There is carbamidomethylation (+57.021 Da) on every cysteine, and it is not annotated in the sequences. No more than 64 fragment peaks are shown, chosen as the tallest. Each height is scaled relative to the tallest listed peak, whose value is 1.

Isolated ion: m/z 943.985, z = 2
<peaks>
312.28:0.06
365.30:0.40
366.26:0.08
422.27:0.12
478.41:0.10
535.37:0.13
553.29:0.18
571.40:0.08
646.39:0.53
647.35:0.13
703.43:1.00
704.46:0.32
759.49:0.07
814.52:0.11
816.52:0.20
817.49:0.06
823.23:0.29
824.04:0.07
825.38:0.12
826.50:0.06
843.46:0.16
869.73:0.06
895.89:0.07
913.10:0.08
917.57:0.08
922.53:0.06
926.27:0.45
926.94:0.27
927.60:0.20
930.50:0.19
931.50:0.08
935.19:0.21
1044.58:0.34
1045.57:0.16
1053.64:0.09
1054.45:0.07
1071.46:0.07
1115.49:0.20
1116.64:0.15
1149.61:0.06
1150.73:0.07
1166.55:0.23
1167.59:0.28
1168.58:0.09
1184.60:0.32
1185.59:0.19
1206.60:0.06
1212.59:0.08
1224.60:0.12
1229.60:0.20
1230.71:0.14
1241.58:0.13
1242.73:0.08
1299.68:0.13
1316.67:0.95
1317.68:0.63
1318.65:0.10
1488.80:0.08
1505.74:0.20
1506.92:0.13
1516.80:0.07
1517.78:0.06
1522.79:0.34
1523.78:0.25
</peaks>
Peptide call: ELQSISNANNLGPAISMK
Confidence: 99%
Bond coverage: 12 of 17
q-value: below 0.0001
Measured neutral mass: 1885.955 Da
Ions assigned: {"y7": 703.43, "y13": 1316.67, "y13 M+1": 1317.68, "y6": 646.39, "y3": 365.30, "b15": 1522.79, "y10": 1044.58, "y7 M+1": 704.46, "b11": 1184.60, "y16^2+": 823.23, "b11-NH3": 1167.59, "b15 M+1": 1523.78, "b11-H2O": 1166.55, "prec-H2O^2+": 935.19, "b15-NH3": 1505.74, "y12": 1229.60, "y8": 816.52, "y11": 1115.49, "b11 M+1": 1185.59, "y9": 930.50, "b5-H2O": 553.29, "b8": 843.46, "y10 M+1": 1045.57, "y11 M+1": 1116.64, "y12 M+1": 1230.71, "y13-NH3": 1299.68, "b15-NH3 M+1": 1506.92, "y6 M+1": 647.35, "b12": 1241.58, "b12-NH3": 1224.60, "b8-H2O": 825.38, "y4": 478.41, "b11-NH3 M+1": 1168.58, "b5": 571.40, "y3 M+1": 366.26, "y12-NH3": 1212.59, "b12 M+1": 1242.73, "y9 M+1": 931.50, "y15": 1516.80, "b10": 1071.46, "y8 M+1": 817.49, "y15 M+1": 1517.78}

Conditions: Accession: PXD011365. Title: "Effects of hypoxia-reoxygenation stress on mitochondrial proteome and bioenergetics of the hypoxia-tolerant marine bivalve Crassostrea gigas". Sample from Magallana gigas. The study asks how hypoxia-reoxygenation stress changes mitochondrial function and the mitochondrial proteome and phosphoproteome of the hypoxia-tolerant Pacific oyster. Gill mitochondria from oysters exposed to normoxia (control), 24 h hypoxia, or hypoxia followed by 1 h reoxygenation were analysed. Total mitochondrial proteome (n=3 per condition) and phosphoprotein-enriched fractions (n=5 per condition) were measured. Proteins were cut into peptides with trypsin. Fragmentation | CID. Low-resolution MS/MS; allow 0.5 m/z on fragment masses.